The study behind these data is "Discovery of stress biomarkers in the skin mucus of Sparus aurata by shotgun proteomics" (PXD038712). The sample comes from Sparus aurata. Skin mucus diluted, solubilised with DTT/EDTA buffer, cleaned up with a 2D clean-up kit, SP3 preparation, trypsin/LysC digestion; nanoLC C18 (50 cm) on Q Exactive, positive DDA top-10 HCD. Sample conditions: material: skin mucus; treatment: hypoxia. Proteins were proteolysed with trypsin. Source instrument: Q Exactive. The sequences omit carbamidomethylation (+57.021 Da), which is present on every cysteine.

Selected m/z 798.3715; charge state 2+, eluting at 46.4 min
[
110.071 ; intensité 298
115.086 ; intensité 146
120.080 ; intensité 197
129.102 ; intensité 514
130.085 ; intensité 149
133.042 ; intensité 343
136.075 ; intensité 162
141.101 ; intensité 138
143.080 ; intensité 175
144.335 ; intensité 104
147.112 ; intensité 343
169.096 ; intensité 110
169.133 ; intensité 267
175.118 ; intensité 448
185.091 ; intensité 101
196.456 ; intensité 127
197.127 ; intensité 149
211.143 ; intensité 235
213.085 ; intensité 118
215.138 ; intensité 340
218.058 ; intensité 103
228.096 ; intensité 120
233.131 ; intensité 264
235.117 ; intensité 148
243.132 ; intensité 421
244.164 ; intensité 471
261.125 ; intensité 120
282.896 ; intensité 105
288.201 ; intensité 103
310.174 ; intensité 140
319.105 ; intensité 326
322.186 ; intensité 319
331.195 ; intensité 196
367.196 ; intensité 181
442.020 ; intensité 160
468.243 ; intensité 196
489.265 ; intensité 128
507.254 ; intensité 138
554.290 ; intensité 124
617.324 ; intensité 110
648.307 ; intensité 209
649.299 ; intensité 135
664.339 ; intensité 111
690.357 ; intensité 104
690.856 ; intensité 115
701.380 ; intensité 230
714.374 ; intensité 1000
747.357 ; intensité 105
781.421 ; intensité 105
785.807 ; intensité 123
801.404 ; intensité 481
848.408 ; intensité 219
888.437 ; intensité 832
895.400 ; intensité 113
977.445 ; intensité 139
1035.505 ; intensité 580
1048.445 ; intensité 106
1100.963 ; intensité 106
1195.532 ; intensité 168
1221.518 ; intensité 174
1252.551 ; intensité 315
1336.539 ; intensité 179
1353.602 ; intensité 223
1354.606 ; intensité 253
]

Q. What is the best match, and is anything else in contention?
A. LETGCFSSPGAGTSPK
Match probability: 0.99

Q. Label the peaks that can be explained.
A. [(120.080, "immonium F"), (129.102, "y1-H2O"), (130.085, "y1-NH3"), (133.042, "immonium C(cam)"), (147.112, "y1"), (185.091, "internal SP"), (215.138, "a2"), (218.058, "internal GC"), (243.132, "b2"), (244.164, "y2"), (319.105, "internal TGC"), (331.195, "y3"), (489.265, "y5"), (617.324, "y7"), (714.374, "y8"), (801.404, "y9"), (888.437, "y10"), (1035.505, "y11"), (1195.532, "y12"), (1252.551, "y13"), (1353.602, "y14"), (1354.606, "y14 M+1")]

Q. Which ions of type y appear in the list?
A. y1, y2, y3, y5, y7, y8, y9, y10, y11, y12, y13 and y14.

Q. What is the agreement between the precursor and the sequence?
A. The theoretical m/z is 798.3721, which gives an error of -0.8 ppm.